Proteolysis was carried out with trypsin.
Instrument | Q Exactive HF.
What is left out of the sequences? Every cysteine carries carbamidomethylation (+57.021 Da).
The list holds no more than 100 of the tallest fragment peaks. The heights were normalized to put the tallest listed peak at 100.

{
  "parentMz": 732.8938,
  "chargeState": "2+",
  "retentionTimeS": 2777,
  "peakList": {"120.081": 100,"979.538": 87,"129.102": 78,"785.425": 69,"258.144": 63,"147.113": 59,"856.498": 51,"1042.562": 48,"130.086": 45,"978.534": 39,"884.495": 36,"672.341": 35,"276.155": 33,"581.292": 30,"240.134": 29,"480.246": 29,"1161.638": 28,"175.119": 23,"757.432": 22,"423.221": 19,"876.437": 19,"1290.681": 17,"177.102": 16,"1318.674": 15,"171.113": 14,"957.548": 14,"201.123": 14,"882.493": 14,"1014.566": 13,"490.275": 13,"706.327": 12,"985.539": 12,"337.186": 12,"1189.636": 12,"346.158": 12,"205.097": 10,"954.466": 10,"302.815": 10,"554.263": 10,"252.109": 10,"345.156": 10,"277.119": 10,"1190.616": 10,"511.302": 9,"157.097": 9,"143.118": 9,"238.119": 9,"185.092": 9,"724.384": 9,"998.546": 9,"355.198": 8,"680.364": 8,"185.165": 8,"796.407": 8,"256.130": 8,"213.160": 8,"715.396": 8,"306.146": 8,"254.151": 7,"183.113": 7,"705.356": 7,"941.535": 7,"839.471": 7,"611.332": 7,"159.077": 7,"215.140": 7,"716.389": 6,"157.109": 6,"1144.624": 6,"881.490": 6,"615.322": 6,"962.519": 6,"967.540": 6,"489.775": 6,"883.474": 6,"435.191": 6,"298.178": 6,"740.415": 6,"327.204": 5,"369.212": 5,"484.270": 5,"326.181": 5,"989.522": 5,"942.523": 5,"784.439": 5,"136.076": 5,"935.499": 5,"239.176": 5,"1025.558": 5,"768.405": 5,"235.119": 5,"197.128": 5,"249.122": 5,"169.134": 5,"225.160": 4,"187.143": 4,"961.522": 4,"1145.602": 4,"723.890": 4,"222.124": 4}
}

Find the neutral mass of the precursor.
It is 1463.773 Da, since (m/z − 1.00728) × 2 gives that value.

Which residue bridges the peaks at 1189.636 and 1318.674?
The residue mass of glutamate (E) is 129.043, which matches the gap of 129.038.

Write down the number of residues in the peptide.
Length: 14 residues.

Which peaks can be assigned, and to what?
120.081 (imm. F), 129.102 (y1-H2O), 130.086 (y1-NH3), 143.118 (int. GL-CO), 147.113 (y1), 157.097 (int. GV), 159.077 (int. TG), 171.113 (int. GL), 177.102 (int. GF-CO), 183.113 (int. VT-H2O), 185.165 (int. LV-CO), 201.123 (int. VT), 205.097 (int. GF), 213.160 (int. LV), 249.122 (int. FE-CO), 258.144 (y2-H2O), 276.155 (y2), 277.119 (int. FE), 306.146 (int. TGF), 423.221 (y3), 480.246 (y4), 484.270 (b10-H2O^2), 581.292 (y5), 615.322 (b6), 672.341 (b7), 680.364 (y6), 723.890 (p-H2O^2), 724.384 (p-NH3^2), 757.432 (a8), 768.405 (b8-NH3), 785.425 (b8), 856.498 (a9), 884.495 (b9), 957.548 (a10), 967.540 (b10-H2O), 985.539 (b10), 1014.566 (a11), 1042.562 (b11), 1161.638 (a12), 1189.636 (b12), 1290.681 (a13), 1318.674 (b13)

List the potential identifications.
RGVNTSGLVTGFEK
Certainty: firm, 99%